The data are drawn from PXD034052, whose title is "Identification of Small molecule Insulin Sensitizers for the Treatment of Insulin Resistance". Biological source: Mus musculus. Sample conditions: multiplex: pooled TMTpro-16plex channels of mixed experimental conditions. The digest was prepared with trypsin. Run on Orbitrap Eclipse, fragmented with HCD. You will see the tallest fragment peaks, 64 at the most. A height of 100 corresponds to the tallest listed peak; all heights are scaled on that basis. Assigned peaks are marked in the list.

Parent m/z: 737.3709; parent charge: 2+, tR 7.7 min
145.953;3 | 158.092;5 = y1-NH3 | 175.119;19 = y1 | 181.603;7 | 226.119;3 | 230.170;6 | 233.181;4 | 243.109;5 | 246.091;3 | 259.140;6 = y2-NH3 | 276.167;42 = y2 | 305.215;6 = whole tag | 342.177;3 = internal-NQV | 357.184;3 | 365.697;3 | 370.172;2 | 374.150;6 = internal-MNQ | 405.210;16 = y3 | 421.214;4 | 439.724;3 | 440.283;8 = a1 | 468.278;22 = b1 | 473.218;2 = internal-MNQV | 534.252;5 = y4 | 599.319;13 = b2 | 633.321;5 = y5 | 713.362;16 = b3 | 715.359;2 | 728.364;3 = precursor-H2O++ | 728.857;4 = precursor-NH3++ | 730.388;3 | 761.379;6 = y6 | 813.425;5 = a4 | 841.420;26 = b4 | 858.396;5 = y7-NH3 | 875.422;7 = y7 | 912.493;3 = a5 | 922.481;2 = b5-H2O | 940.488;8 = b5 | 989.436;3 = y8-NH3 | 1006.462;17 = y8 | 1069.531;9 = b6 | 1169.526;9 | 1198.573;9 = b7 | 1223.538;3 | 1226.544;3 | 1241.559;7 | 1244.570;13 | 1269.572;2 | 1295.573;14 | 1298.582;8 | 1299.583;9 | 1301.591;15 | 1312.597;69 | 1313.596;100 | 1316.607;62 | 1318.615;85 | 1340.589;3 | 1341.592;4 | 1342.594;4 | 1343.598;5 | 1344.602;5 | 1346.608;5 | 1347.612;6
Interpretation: [TMTpro]-YMNQVEETR [almost certain]
PTMs: a TMTpro tag on the N-terminus
Chemical formula: C56[13C]7H101N15[15N]2O21S
Theoretical neutral mass: 1472.7254 Da
Precursor mass error: +1.2 ppm
Cleavages seen: 8 of 8
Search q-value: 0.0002
Source protein: Thimet oligopeptidase (Thop1, Q8C1A5)
Taxon: Mus musculus
Observed mass: 1472.727 Da
Specificity: one end was not made by the enzyme
Order taken from the database: none